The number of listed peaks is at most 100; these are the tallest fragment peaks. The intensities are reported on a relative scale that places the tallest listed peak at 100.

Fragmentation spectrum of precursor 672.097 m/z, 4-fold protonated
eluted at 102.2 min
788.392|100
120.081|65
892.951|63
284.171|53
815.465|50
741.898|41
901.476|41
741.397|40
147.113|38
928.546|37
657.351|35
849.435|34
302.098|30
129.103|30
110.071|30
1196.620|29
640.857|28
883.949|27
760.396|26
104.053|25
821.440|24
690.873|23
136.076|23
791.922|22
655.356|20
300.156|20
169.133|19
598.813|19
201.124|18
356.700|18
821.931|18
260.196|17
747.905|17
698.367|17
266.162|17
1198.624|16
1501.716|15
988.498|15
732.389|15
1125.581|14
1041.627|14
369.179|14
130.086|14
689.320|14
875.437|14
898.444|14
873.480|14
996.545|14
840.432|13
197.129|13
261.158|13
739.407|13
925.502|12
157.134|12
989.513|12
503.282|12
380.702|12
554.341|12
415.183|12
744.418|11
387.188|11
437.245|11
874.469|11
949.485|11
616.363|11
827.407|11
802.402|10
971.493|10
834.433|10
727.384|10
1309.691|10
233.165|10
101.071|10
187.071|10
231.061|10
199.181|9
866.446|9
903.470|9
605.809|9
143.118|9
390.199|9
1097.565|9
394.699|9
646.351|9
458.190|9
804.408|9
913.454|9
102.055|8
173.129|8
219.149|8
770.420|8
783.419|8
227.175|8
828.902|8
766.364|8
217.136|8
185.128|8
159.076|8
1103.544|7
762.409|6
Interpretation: VQRAVCMLSN[Deamidated]TTAIAEAWARLDHK (99%)
Modifications: deamidation on N10
Formula: C115H189N35O35S2
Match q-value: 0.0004
Order taken from the database: V1-V5, W18-D22
Fragment annotation: imm. Q (101.071); imm. E (102.055); imm. M (104.053); imm. H (110.071); y1-H2O (129.103); y1-NH3 (130.086); y1 (147.113); int AI-CO (157.134); int LS-CO (173.129); int AI (185.128); int LS (201.124); y2-H2O (266.162); y2 (284.171); b7++ (394.699); b5 (554.341); y10++ (598.813); y11-H2O++ (646.351); y11++ (655.356); b6 (657.351); y12++ (690.873); y13-H2O++ (732.389); y13++ (741.397); y13++ M+1 (741.898); a7 (760.396); b7 (788.392); y14++ (791.922); y15-H2O++ (840.432); y15++ (849.435); a8 (873.480); y16-H2O++ (883.949); y16++ (892.951); b8 (901.476); y7 (925.502); y17++ (949.485); y8 (996.545); b10 (1103.544); y9 (1125.581); y10 (1196.620)

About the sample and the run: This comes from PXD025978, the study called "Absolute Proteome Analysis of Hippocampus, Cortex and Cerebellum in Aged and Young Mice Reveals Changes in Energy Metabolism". Sample: Mus musculus. The peptides result from digestion with trypsin. MS instrument: Q Exactive HF | fragmentation: HCD.